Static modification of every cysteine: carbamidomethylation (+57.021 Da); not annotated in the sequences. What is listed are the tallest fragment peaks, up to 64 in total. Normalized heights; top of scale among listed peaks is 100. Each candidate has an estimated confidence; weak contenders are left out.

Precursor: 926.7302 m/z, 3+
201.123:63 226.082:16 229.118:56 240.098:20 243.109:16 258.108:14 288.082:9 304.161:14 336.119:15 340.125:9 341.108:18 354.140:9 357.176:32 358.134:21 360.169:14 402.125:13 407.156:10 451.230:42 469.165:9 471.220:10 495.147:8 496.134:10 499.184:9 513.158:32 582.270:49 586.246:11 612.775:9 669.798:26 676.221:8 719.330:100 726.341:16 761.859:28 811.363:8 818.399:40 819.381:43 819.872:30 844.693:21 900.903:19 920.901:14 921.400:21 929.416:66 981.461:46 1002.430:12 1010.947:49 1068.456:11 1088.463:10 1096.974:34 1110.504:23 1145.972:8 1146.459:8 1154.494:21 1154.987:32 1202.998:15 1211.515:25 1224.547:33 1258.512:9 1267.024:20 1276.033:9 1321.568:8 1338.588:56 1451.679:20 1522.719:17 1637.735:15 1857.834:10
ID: VEQNDGDYGYDALNNEYVHMFER
Certainty: 0.99
Modified residues: none
Monoisotopic mass: 2777.1664 Da
Bonds covered: 20 of 22
Protein's organism: Psylliodes chrysocephalus
Precursor neutral mass: 2777.169 Da
Order taken from the database: V1-E2, E22-R23
Marked peaks: 719.33 y5, 929.42 y15++, 201.12 a2, 229.12 b2, 1338.59 y10, 1010.95 y16++, 582.27 y4, 981.46 y7, 451.23 y3, 818.40 y6, 1096.97 y18++, 1224.55 y9, 357.18 b3, 1154.99 y19++ M+1, 761.86 y12++, 669.80 y10++, 1211.52 y20++, 1110.50 y8, 921.40 y15-NH3++ M+1, 358.13 QND internal, 1154.49 y19++, 1451.68 y11, 1267.02 y21-NH3++, 240.10 EQ-H2O internal, 900.90 y14++, 1522.72 y12, 243.11 QN internal, 726.34 y11++, 1637.74 y13, 336.12 GDY internal, 1203.00 y20-NH3++, 258.11 EQ internal, 304.16 y2, 920.90 y15-NH3++, 360.17 y5++, 402.13 NDGD internal, 1002.43 y16-NH3++, 1068.46 y17++, 586.25 b5, 407.16 NEY internal, 1857.83 y15, 1088.46 y18-NH3++, 471.22 b4, 288.08 DGD internal, 499.18 DYGY internal, 612.78 y9++, 1145.97 y19-NH3++, 1321.57 y10-NH3

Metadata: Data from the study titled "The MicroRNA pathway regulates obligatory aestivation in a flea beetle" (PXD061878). Organism: Psylliodes chrysocephalus. Whole bodies of four females pooled, urea/thiourea extraction, chloroform/methanol precipitation, trypsin digestion in RapiGest, C18 StageTip cleanup; nano-LC reversed phase on Q Exactive HF, data-dependent top-10 HCD, label-free quantification in MaxQuant. Conditions of this sample: material: whole body, adult females (pool of 4). The peptides result from digestion with trypsin. Fragmentation | HCD.